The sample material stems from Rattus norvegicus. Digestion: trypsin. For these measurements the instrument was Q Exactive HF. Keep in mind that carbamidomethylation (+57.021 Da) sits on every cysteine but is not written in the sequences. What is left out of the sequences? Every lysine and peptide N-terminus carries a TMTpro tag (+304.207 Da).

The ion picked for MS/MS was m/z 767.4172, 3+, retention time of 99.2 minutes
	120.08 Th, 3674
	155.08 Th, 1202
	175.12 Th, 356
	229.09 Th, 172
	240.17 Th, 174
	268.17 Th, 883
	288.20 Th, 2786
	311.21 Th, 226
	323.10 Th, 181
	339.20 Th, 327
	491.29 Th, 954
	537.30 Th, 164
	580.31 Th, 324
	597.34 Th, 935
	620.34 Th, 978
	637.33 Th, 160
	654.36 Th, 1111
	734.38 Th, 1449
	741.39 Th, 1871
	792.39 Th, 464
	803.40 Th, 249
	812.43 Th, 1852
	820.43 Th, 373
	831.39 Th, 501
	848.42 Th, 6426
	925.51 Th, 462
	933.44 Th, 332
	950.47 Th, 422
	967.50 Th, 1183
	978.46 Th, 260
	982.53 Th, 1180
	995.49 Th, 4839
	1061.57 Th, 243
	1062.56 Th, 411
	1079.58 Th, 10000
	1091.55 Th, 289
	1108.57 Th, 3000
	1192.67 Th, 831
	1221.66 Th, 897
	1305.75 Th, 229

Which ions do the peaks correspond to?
{"175.12": "y1", "288.20": "y2", "597.34": "y5", "654.36": "y6", "741.39": "y7", "812.43": "y8", "925.51": "y9", "982.53": "y10", "1079.58": "y11", "1192.67": "y12", "1305.75": "y13", "491.29": "b1", "620.34": "b2", "734.38": "b3", "848.42": "b4", "995.49": "b5", "1108.57": "b6", "1221.66": "b7", "580.31": "y5-NH3", "637.33": "y6-NH3", "1061.57": "y11-H2O", "1062.56": "y11-NH3", "831.39": "b4-NH3", "978.46": "b5-NH3", "1091.55": "b6-NH3", "820.43": "a4", "967.50": "a5", "155.08": "PG internal", "229.09": "NN internal", "268.17": "IPG internal", "339.20": "PGLA internal", "120.08": "immonium F"}

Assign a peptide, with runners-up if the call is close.
WENNFLIPGLASGPPDLR
Reliability: almost certain, 99%

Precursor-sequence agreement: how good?
The mass error is +0.5 ppm, as the calculated m/z is 767.4168.